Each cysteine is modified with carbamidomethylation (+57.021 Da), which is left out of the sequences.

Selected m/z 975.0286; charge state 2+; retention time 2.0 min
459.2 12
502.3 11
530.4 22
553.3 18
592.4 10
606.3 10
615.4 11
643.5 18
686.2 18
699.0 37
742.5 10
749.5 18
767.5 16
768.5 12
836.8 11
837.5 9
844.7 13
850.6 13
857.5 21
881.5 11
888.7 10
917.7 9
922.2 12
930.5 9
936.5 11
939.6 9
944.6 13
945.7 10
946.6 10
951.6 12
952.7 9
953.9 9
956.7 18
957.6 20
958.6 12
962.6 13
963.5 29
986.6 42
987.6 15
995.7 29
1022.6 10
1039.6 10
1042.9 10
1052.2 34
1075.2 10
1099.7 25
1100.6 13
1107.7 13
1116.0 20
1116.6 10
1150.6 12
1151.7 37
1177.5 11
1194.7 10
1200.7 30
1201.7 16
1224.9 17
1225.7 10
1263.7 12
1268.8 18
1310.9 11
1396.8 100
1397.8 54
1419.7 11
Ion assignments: 530.4: y4; 643.5: y5 +L; 742.5: y6 +V; 857.5: y7 +D; 986.6: y8 +E; 1099.7: y9 +L; 1200.7: y10 +T; 1396.8: y12 +PV; 699.0: y12++; 553.3: b4; 749.5: b6 +PV; 850.6: b7 +T; 963.5: b8 +L; 1419.7: b12; 987.6: y8 isotope; 1100.6: y9 isotope; 1201.7: y10 isotope; 1397.8: y12 isotope
Assignment: LYFEPVTLEDVLE[Methyl]IVR [probable, 85%]
Mods: methylation on E13 | Monoisotopic mass: 1948.0557 Da | Precursor error: -6.7 ppm | Share of listed intensity explained: 45% | Bond coverage: 8 of 15 | Order not shown by the fragments: L1-E4, P5-V6, E13-R16

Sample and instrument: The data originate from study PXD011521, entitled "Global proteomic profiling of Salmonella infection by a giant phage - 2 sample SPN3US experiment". Cells pelleted and boiled in SDS buffer; SDS-PAGE with six gel slices per lane; TCEP reduction, iodoacetamide alkylation, trypsin digestion; label-free HPLC-ESI-MS/MS on an LTQ Orbitrap Velos Pro. Proteins were subjected to digestion with trypsin. Spectra from LTQ Orbitrap Velos. Expect fragment mass errors of up to 0.5 m/z.